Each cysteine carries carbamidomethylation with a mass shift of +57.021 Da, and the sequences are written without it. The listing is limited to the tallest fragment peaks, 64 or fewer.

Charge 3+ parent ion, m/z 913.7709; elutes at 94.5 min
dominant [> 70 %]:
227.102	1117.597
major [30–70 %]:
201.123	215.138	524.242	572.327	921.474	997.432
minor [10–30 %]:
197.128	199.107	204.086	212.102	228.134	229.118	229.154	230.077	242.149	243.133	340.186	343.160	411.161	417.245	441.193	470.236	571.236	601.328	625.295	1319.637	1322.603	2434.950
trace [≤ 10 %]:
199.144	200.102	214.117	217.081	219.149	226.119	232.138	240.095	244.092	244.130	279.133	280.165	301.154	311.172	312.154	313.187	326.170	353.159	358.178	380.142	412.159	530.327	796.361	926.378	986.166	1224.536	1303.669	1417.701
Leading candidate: DSAHITWDAPEVDGGAPVNNYIIER, 90%
Mods: none
Formula: C120H179N33O41
Theoretical neutral mass: 2738.2936 Da
Error: -1.0 ppm
Matched intensity: 36%
Cleavages seen: 9 of 24
Protein: Titin isoform X1 (ttn.1, A0AC58GHJ4)
Peak labels: 226.119 = GAP internal, 230.077 = DGG internal, 311.172 = PVN internal, 326.170 = PEV internal, 411.161 = b4, 417.245 = y3, 441.193 = PEVD internal, 524.242 = b5, 530.327 = y4, 625.295 = b6, 921.474 = y7, 997.432 = b9, 1117.597 = y9, 1322.603 = b12, 1417.701 = y13

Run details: The specimen is from Danio rerio. Proteomics of 6 day old zebrafish larvae comparing a stable C9orf72 knockdown line (C9-miR, synthetic miRNA) with wild-type siblings. The study asks how reduced C9orf72 function alters the larval proteome in an ALS/FTD model. Sample details: material: whole larvae; time: 6 days post fertilization. Digestion: trypsin. Recorded on Q Exactive.